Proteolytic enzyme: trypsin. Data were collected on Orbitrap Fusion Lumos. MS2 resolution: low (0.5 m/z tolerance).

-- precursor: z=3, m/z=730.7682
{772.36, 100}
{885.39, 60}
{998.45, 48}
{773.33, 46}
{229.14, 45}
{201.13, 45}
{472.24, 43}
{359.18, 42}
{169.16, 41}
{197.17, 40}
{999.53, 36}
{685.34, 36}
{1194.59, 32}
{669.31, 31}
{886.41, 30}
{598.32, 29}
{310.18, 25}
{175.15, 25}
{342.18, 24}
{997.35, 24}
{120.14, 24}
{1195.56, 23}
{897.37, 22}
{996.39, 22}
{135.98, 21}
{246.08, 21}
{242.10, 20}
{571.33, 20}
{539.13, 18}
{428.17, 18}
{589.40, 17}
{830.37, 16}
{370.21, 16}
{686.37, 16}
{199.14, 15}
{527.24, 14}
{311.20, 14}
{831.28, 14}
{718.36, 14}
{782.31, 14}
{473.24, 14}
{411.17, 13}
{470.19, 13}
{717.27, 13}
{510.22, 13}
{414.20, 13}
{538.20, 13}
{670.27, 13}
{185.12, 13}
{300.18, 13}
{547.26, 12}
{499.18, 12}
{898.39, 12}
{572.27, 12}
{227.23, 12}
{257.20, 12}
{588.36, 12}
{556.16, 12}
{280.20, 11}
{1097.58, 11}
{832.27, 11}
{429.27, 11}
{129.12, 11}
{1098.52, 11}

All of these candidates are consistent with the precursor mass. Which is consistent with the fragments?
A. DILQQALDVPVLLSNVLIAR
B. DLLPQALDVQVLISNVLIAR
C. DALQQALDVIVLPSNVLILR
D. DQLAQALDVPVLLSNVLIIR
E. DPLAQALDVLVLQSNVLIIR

A, DILQQALDVPVLLSNVLIAR.

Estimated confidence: 99%
Interpreted peaks: 175.15 is y1; 201.13 is a2; 229.14 is b2; 246.08 is y2; 342.18 is b3; 359.18 is y3; 470.19 is b4; 472.24 is y4; 473.24 is y4 iso1; 538.20 is b10-H2O²⁺; 547.26 is b10²⁺; 571.33 is y5; 598.32 is b5; 669.31 is b6; 670.27 is b6 iso1; 685.34 is y6; 686.37 is y6 iso1; 772.36 is y7; 773.33 is y7 iso1; 782.31 is b7; 885.39 is y8; 886.41 is y8 iso1; 897.37 is b8; 898.39 is b8 iso1; 996.39 is b9; 998.45 is y9; 999.53 is y9 iso1; 1097.58 is y10; 1194.59 is y11; 1195.56 is y11 iso1